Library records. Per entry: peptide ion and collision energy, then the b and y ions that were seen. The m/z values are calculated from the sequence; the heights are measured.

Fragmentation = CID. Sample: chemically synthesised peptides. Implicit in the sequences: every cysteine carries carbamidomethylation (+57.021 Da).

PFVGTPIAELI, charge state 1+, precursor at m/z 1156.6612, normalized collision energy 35
344.197 [1] [b3],
374.229 [1] [y3],
401.218 [2] [b4],
445.266 [1] [y4],
502.266 [3] [b5],
558.350 [1] [y5],
599.319 [2] [b6],
655.403 [16] [y6],
712.403 [6] [b7],
756.450 [2] [y7],
783.440 [5] [b8],
813.472 [4] [y8],
912.483 [25] [b9],
912.540 [25] [y9],
1025.567 [100] [b10],
1059.609 [1] [y10]

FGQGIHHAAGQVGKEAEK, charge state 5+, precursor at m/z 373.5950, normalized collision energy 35
147.113 [8] [y1],
174.100 [1] [y3^2],
202.115 [1] [y5^3],
205.097 [5] [b2],
221.122 [1] [y6^3],
254.145 [3] [y7^3],
259.798 [2] [b7^3],
276.155 [1] [y2],
283.477 [7] [b8^3],
296.831 [2] [y8^3],
302.669 [4] [y5^2],
307.156 [17] [b9^3],
315.838 [3] [y9^3],
320.664 [1] [b6^2],
326.163 [7] [b10^3],
331.179 [51] [y6^2],
333.156 [3] [b3],
339.517 [3] [y10^3],
347.193 [6] [y3],
363.196 [17] [y11^3],
368.849 [1] [b11^3],
380.714 [33] [y7^2],
389.193 [23] [b7^2],
390.177 [8] [b4],
401.872 [1] [b12^3],
408.883 [9] [y12^3],
420.879 [1] [b13^3],
424.712 [35] [b8^2],
444.743 [5] [y8^2],
454.569 [79] [y13^3],
460.230 [16] [b9^2],
463.578 [2] [b14^3],
473.254 [46] [y9^2],
476.235 [12] [y4],
488.741 [18] [b10^2],
492.264 [6] [y14^3],
503.261 [2] [b5],
506.592 [5] [b15^3],
508.772 [14] [y10^2],
511.271 [100] [y15^3],
530.271 [12] [b16^3],
544.291 [11] [y11^2],
552.770 [58] [b11^2],
553.957 [5] [y16^3],
573.285 [1] [b17^3],
602.305 [3] [b12^2],
604.330 [2] [y5],
612.820 [3] [y12^2],
630.815 [5] [b13^2],
640.320 [1] [b6],
661.352 [6] [y6],
681.350 [1] [y13^2],
694.863 [1] [b14^2],
760.420 [2] [y7],
777.379 [1] [b7],
848.416 [1] [b8],
888.479 [1] [y8],
1016.537 [1] [y10],
1104.533 [1] [b11]

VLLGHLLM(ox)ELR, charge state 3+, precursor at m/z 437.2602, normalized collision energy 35
175.119 [2] [y1],
209.126 [1] [y3^2],
213.160 [96] [b2],
260.666 [1] [b5^2],
282.644 [2] [y4^2],
288.203 [9] [y2],
317.208 [1] [b6^2],
326.244 [7] [b3],
339.186 [2] [y5^2],
373.750 [4] [b7^2],
383.265 [1] [b4],
395.728 [2] [y6^2],
417.246 [5] [y3],
447.267 [2] [b8^2],
511.789 [5] [b9^2],
520.324 [2] [b5],
549.310 [12] [y9^2],
564.281 [9] [y4],
568.331 [1] [b10^2],
605.852 [100] [y10^2],
633.408 [2] [b6],
677.365 [5] [y5],
746.492 [1] [b7],
790.449 [3] [y6],
893.528 [1] [b8],
927.508 [1] [y7],
984.530 [1] [y8],
1022.570 [1] [b9]

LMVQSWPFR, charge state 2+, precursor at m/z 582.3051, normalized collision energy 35
175.119 [3] [y1],
245.132 [37] [b2],
303.163 [1] [y4^2],
322.187 [5] [y2],
344.200 [15] [b3],
410.709 [4] [y6^2],
419.240 [100] [y3],
460.243 [62] [y7^2],
472.259 [16] [b4],
525.763 [8] [y8^2],
559.291 [18] [b5],
605.319 [44] [y4],
692.352 [78] [y5],
745.370 [35] [b6],
820.410 [70] [y6],
842.423 [3] [b7],
919.478 [84] [y7],
989.491 [5] [b8],
1050.519 [3] [y8]

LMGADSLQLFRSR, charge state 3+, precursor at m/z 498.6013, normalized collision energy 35
175.119 [1] [y1],
245.132 [42] [b2],
262.151 [1] [y2],
283.164 [1] [y4^2],
302.153 [4] [b3],
339.706 [1] [y5^2],
373.190 [4] [b4],
403.735 [2] [y6^2],
418.252 [1] [y3],
460.277 [2] [y7^2],
488.217 [5] [b5],
503.793 [5] [y8^2],
575.249 [1] [b6],
596.825 [8] [y10^2],
616.826 [2] [b11^2],
625.336 [7] [y11^2],
660.342 [1] [b12^2],
678.405 [1] [y5],
688.333 [1] [b7],
690.856 [100] [y12^2],
806.463 [1] [y6],
816.392 [1] [b8],
919.547 [1] [y7],
929.476 [1] [b9],
1076.544 [1] [b10]

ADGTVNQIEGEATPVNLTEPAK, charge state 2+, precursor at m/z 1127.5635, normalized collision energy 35
315.203 [1] [y3],
345.140 [1] [b4],
444.209 [3] [b5],
444.245 [3] [y4],
545.293 [6] [y5],
558.252 [1] [b6],
635.338 [1] [y12^2],
658.377 [6] [y6],
686.310 [2] [b7],
728.370 [1] [y14^2],
772.420 [13] [y7],
784.912 [1] [y15^2],
799.394 [6] [b8],
848.941 [1] [y16^2],
871.488 [1] [y8],
905.963 [3] [y17^2],
928.437 [9] [b9],
955.497 [100] [y18^2],
968.541 [92] [y9],
985.458 [2] [b10],
1006.021 [1] [y19^2],
1034.531 [7] [y20^2],
1069.589 [40] [y10],
1092.045 [3] [y21^2],
1114.501 [7] [b11],
1140.626 [30] [y11],
1185.538 [10] [b12],
1269.668 [17] [y12],
1286.586 [22] [b13],
1326.690 [37] [y13],
1383.639 [1] [b14],
1455.733 [39] [y14],
1482.707 [4] [b15],
1568.817 [14] [y15],
1596.750 [2] [b16],
1696.875 [4] [y16],
1709.834 [4] [b17],
1810.882 [14] [b18],
1810.918 [14] [y17],
1909.987 [1] [y18],
1939.924 [11] [b19]

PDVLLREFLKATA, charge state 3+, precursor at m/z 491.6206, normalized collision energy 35
191.103 [6] [y2],
213.087 [37] [b2],
252.163 [1] [y5^2],
262.140 [2] [y3],
312.155 [17] [b3],
325.697 [1] [y6^2],
347.716 [7] [b6^2],
390.219 [6] [y7^2],
390.235 [6] [y4],
412.237 [5] [b7^2],
425.239 [5] [b4],
468.269 [36] [y8^2],
485.771 [11] [b8^2],
503.319 [5] [y5],
524.811 [44] [y9^2],
538.324 [2] [b5],
542.313 [5] [b9^2],
581.353 [48] [y10^2],
606.361 [10] [b10^2],
630.887 [100] [y11^2],
641.880 [12] [b11^2],
650.387 [4] [y6],
688.401 [95] [y12^2],
692.403 [5] [b12^2],
694.425 [2] [b6],
779.430 [3] [y7],
823.467 [1] [b7],
935.531 [1] [y8],
970.536 [3] [b8],
1048.615 [1] [y9],
1083.620 [7] [b9],
1161.699 [1] [y10],
1211.715 [1] [b10]

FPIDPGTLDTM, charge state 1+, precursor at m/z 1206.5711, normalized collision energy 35
473.239 [3] [b4],
479.217 [1] [y4],
570.292 [1] [b5],
580.265 [2] [y5],
627.314 [1] [b6],
637.286 [1] [y6],
728.361 [6] [b7],
734.339 [100] [y7],
841.445 [18] [b8],
849.366 [16] [y8],
956.472 [40] [b9],
962.450 [3] [y9],
1057.520 [14] [b10],
1059.503 [5] [y10]

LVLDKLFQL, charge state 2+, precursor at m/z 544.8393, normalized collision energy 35
213.160 [30] [b2],
260.160 [2] [y2],
285.186 [1] [b5^2],
326.244 [7] [b3],
382.221 [1] [y6^2],
407.229 [2] [y3],
415.263 [1] [b7^2],
438.763 [30] [y7^2],
441.271 [2] [b4],
479.292 [21] [b8^2],
488.297 [8] [y8^2],
520.313 [4] [y4],
569.366 [4] [b5],
648.408 [2] [y5],
682.450 [2] [b6],
763.435 [26] [y6],
829.518 [4] [b7],
876.519 [100] [y7],
957.577 [4] [b8],
975.587 [1] [y8]

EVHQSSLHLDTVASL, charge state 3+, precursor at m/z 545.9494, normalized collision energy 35
219.134 [14] [y2],
229.118 [2] [b2],
290.171 [4] [y3],
291.138 [1] [b5^2],
334.654 [1] [b6^2],
366.177 [1] [b3],
389.239 [1] [y4],
391.196 [1] [b7^2],
428.232 [1] [y8^2],
490.287 [9] [y5],
494.236 [1] [b4],
516.267 [1] [b9^2],
528.290 [28] [y10^2],
581.268 [1] [b5],
605.314 [1] [y6],
624.304 [5] [b11^2],
673.839 [15] [b12^2],
704.365 [1] [y13^2],
709.357 [56] [b13^2],
718.398 [3] [y7],
752.873 [100] [b14^2],
753.899 [16] [y14^2],
781.384 [1] [b7],
855.457 [1] [y8],
918.443 [1] [b8],
1031.527 [1] [b9],
1146.554 [1] [b10],
1247.601 [1] [b11]